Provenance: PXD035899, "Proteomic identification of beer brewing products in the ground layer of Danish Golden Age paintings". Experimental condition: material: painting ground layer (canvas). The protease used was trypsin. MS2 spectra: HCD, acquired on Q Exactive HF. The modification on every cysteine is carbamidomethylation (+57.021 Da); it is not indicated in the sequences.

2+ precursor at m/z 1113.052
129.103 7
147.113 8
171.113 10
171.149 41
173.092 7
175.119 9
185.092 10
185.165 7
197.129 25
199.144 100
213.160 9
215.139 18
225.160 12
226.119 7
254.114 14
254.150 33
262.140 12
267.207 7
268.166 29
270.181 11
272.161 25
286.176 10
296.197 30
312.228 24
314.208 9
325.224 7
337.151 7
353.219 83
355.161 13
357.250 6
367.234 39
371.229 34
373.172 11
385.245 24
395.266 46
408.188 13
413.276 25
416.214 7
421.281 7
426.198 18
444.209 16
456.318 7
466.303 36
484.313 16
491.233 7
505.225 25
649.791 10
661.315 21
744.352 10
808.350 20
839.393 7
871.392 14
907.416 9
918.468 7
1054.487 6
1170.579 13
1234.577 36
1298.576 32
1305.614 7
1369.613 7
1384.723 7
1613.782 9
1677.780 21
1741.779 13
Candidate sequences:
1) VVITAPSSTAPM[Oxidation]FVM[Oxidation]GVNEDK 0.99
Modifications: oxidation on M12 and oxidation on M15
Monoisotopic mass: 2224.0756 Da
Share of listed intensity explained: 66%
Backbone bonds with an ion: 13 of 20
Protein match: Glyceraldehyde-3-phosphate dehydrogenase (TDH3, A6ZUK2)
Organism: Saccharomyces cerevisiae
Precursor neutral mass: 2224.089 Da
Ions assigned: [(129.103, "y1-H2O"), (147.113, "y1"), (171.149, "a2"), (173.092, "int(TA)"), (185.092, "int(PS)"), (185.165, "int(VI-CO)"), (197.129, "int(IT-H2O)"), (199.144, "b2"), (213.160, "int(VI)"), (215.139, "int(IT)"), (262.140, "y2"), (268.166, "int(ITA-H2O)"), (286.176, "int(ITA)"), (296.197, "int(VIT-H2O)"), (312.228, "b3"), (314.208, "int(VIT)"), (373.172, "y3-H2O"), (385.245, "int(VITA)"), (395.266, "b4-H2O"), (413.276, "b4"), (444.209, "int(PSSTA)"), (456.318, "a5"), (466.303, "b5-H2O"), (484.313, "b5"), (491.233, "int(PM[Oxidation]FV)"), (505.225, "y4"), (649.791, "y11^2"), (661.315, "y6"), (744.352, "y7-CH4SO"), (808.350, "y7"), (839.393, "y16-CH4SO^2"), (871.392, "y16^2"), (907.416, "y8"), (1054.487, "y9"), (1234.577, "y11-CH4SO"), (1298.576, "y11"), (1305.614, "y12-CH4SO"), (1369.613, "y12"), (1677.780, "y16-CH4SO"), (1741.779, "y16")]